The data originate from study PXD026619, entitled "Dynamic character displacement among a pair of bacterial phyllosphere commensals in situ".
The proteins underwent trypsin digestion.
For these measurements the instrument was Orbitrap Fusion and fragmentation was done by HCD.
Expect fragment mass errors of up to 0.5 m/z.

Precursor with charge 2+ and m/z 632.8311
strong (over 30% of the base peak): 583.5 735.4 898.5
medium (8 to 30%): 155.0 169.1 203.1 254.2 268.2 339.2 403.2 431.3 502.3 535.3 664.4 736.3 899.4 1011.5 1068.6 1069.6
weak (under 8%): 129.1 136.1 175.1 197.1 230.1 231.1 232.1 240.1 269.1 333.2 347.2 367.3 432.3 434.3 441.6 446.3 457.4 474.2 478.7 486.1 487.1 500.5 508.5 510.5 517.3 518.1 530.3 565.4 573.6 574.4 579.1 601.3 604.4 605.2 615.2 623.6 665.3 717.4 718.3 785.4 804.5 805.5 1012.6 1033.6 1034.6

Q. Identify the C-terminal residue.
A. R (arginine).

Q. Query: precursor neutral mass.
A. 1263.648 Da, found by subtracting 1.00728 from the m/z and multiplying the difference by 2.

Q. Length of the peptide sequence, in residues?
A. Number of residues: 12.

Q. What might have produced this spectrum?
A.
* VPGLYAETTTGR: near certain, 99%

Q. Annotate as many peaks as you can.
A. 175.1 is y_1 | 232.1 is y_2 | 333.2 is y_3 | 434.3 is y_4 | 535.3 is y_5 | 664.4 is y_6 | 735.4 is y_7 | 898.5 is y_8 | 1011.5 is y_9 | 1068.6 is y_10 | 583.5 is y_11^2+ | 197.1 is b_2 | 254.2 is b_3 | 367.3 is b_4 | 530.3 is b_5 | 601.3 is b_6 | 1033.6 is b_10 | 517.3 is y_5-H2O | 717.4 is y_7-H2O | 169.1 is a_2 | 339.2 is a_4 | 502.3 is a_5 | 136.1 is Y immonium | 665.3 is y_6 isotope | 736.3 is y_7 isotope | 899.4 is y_8 isotope | 1012.6 is y_9 isotope | 1069.6 is y_10 isotope